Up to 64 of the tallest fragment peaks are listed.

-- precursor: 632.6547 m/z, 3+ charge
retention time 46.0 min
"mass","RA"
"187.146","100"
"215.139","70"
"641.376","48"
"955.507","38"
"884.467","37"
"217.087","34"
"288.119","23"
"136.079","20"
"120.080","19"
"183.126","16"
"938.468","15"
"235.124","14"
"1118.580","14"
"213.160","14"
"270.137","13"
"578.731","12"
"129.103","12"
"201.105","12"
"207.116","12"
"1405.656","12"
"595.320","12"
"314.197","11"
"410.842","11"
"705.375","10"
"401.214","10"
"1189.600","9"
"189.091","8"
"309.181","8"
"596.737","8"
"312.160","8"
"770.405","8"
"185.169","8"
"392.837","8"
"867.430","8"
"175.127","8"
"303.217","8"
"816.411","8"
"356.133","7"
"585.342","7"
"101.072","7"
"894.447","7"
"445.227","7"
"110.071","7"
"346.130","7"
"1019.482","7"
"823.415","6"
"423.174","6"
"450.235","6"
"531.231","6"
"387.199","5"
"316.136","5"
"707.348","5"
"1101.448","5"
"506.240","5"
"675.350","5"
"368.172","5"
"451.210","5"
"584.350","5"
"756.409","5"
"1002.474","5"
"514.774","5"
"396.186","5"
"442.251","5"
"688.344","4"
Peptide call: TLVISEAYANEGPTM[+15.9949]KR - good, 90%
Modified residues: oxidation on M15 | Theoretical neutral mass: 1894.9459 Da | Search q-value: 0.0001 | Taxon: Corynebacterium glutamicum
Peaks accounted for: 187.146 = a2, 215.139 = b2, 288.119 = int(SEA), 303.217 = y2, 584.350 = y5-CH4SO, 641.376 = y6-CH4SO, 688.344 = y6-NH3, 705.375 = y6, 816.411 = y7-H2O, 1002.474 = y9-NH3, 1019.482 = y9, 1189.600 = y11-CH4SO

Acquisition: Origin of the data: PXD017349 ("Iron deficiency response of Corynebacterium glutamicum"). The sample was sourced from Corynebacterium glutamicum ATCC 13032. The study examines how the soil bacterium Corynebacterium glutamicum adjusts its proteome to iron limitation during growth in glucose minimal medium. Wild-type cells were grown with regular (36 µM) or low (1 µM) iron in biological triplicates, with technical replicates, and harvested in late exponential phase. They were analysed by shotgun nanoLC-MS/MS and SWATH-MS quantification. Enzyme used for proteolysis: trypsin. Acquisition instrument: TripleTOF 6600.